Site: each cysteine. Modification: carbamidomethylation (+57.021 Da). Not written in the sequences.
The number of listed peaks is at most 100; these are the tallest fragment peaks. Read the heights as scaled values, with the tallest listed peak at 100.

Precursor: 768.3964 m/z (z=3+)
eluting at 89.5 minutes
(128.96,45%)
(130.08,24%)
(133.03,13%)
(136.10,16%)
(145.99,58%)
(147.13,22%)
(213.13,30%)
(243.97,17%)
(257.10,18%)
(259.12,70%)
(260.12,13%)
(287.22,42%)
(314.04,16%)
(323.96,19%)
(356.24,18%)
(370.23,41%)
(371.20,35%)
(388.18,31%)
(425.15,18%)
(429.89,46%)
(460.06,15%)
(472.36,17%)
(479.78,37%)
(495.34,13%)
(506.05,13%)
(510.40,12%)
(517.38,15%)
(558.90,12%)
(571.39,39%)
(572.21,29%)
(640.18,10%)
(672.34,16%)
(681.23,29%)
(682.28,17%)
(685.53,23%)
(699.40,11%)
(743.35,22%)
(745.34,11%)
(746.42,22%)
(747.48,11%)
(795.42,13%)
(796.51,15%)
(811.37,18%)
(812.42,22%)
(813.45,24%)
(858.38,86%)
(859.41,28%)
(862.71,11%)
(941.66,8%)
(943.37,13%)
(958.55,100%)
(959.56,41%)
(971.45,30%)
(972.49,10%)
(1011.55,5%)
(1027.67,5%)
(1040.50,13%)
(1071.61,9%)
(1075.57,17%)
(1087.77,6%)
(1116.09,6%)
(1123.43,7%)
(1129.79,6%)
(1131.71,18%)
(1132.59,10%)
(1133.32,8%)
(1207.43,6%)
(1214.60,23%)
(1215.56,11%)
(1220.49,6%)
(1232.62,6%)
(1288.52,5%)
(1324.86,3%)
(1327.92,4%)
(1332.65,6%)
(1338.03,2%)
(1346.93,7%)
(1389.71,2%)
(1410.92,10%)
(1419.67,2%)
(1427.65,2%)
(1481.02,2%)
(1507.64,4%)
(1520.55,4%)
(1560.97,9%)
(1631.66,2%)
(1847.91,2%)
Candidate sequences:
1. [Delta:H(2)C(2)]-LFTFHADICTLPDTEKQIK, probability 85%
2. none of these, probability 15%
Modified residues: an acetaldehyde adduct on the N-terminus
Calculated monoisotopic mass: 2302.1668 Da
Precursor mass error: +0.3 ppm
Intensity explained: 34%
Backbone bonds with an ion: 10 of 18
Source protein: Albumin (ALB, P02769)
Position in protein: 529-547
Taxon: Bos taurus
Observed mass: 2302.167 Da
Order taken from the database: L1-F2, T3-H5, C9-T10, P12-D13, T14-Q17
Peak identities:
  147.13 y1 +K
  260.12 y2 +I
  746.42 y6
  479.78 y8^2+ +PD
  1071.61 y9 +L
  1332.65 y11 +CT
  1631.66 y14 +ADI
  287.22 b2 +[Delta:H(2)C(2)]-LF
  672.34 b5 +TFH
  743.35 b6 +A
  858.38 b7 +D
  429.89 b7^2+
  971.45 b8 +I
  1232.62 b10 +CT
  1427.65 y12-H2O
  259.12 a2
  370.23 y3-H2O or b3-H2O
  388.18 b3 or y3
  747.48 y6 isotope
  859.41 b7 isotope
  972.49 b8 isotope

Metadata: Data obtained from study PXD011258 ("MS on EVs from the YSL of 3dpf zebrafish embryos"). organism=Danio rerio. Protease for the digest: trypsin. Acquired on LTQ Orbitrap with HCD. Fragments were measured at unit resolution, so match them within 0.5 m/z.